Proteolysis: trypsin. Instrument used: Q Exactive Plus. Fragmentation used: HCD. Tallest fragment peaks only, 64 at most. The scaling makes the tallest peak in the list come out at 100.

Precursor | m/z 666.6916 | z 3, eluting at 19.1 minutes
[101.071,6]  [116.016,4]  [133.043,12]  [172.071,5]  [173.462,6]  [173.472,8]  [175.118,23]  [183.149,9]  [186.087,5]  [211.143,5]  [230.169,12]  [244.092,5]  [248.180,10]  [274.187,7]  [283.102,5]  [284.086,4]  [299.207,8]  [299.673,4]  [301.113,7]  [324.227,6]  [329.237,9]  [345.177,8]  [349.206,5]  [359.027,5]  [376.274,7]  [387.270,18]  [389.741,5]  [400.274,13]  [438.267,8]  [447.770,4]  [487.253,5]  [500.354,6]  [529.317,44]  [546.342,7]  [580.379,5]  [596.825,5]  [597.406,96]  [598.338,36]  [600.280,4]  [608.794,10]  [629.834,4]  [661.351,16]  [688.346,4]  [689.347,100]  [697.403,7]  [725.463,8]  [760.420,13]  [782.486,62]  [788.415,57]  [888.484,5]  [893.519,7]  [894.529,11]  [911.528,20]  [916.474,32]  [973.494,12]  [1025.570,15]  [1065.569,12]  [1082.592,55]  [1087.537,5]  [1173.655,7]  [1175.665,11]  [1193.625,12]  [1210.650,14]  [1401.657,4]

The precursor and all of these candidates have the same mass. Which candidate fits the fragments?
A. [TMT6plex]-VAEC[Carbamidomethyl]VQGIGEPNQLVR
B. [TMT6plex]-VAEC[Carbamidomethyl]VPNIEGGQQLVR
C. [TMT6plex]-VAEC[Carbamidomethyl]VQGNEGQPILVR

Selected: C, [TMT6plex]-VAEC[Carbamidomethyl]VQGNEGQPILVR.

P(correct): 99%
Assignments: 101.071 imm(Q) | 133.043 imm(C(cam)) | 172.071 int. GN | 175.118 y1 | 183.149 int. PI-CO | 186.087 int. QG | 211.143 int. PI | 230.169 tag ion | 244.092 int. NE | 274.187 y2 | 283.102 int. GNE-H2O | 299.207 y5²⁺ | 301.113 int. GNE | 324.227 int. PIL | 329.237 b1 | 387.270 y3 | 400.274 b2 | 500.354 y4 | 529.317 b3 | 580.379 y5-NH3 | 596.825 y11-H2O²⁺ | 597.406 y5 | 661.351 a4 | 689.347 b4 | 725.463 y6 | 760.420 a5 | 782.486 y7 | 788.415 b5 | 888.484 a6 | 893.519 y8-H2O | 911.528 y8 | 916.474 b6 | 973.494 b7 | 1025.570 y9 | 1065.569 y10-NH3 | 1082.592 y10 | 1087.537 b8 | 1193.625 y11-NH3 | 1210.650 y11 | 1401.657 b11